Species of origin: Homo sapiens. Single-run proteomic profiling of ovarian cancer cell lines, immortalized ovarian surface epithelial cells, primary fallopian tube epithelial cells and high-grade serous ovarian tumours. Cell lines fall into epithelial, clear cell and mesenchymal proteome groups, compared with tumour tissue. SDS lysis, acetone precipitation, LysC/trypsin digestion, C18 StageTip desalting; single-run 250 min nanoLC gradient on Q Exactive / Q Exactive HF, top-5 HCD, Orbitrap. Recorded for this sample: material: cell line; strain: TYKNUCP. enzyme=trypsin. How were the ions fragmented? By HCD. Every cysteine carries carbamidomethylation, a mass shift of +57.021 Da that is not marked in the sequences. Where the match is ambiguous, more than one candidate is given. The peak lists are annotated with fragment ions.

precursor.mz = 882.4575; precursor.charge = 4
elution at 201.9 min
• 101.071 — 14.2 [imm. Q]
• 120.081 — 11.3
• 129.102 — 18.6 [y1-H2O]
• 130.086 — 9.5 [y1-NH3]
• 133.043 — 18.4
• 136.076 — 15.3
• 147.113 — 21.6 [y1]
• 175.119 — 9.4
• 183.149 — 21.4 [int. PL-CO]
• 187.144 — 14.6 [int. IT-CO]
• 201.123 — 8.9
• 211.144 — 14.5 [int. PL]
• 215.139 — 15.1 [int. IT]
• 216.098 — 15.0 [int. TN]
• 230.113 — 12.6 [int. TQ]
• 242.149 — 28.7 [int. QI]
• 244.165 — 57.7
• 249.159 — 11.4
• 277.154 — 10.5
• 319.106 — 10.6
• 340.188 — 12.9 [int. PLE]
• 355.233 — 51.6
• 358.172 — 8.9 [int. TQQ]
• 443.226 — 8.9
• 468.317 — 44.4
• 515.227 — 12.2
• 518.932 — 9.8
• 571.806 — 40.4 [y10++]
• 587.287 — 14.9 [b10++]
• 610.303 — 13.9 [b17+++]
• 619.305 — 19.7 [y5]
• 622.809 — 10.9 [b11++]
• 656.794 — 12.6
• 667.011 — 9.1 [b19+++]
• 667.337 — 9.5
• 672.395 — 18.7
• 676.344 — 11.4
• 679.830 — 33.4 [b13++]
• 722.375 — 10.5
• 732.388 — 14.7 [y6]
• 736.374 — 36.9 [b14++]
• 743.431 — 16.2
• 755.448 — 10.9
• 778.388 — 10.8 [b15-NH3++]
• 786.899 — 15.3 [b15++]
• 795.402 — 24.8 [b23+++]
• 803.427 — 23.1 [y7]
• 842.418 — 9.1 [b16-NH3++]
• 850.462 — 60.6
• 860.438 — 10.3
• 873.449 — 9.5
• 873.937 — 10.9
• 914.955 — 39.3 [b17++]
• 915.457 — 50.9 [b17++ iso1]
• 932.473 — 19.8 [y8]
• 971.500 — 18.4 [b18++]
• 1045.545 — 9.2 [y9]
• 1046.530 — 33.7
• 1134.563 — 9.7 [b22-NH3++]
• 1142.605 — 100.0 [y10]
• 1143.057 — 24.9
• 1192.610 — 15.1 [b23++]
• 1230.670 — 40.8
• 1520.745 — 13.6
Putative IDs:
1. LRHTHVQDGEAGGITQQIGATNVPLEAINEQTK as its M+1 isotope 90%
PTMs: none
Share of listed intensity explained: 57%
Observed mass: 3525.801 Da (M+1 peak)
Residues the ladder does not order: L1-E10, A20-V23, N29-T32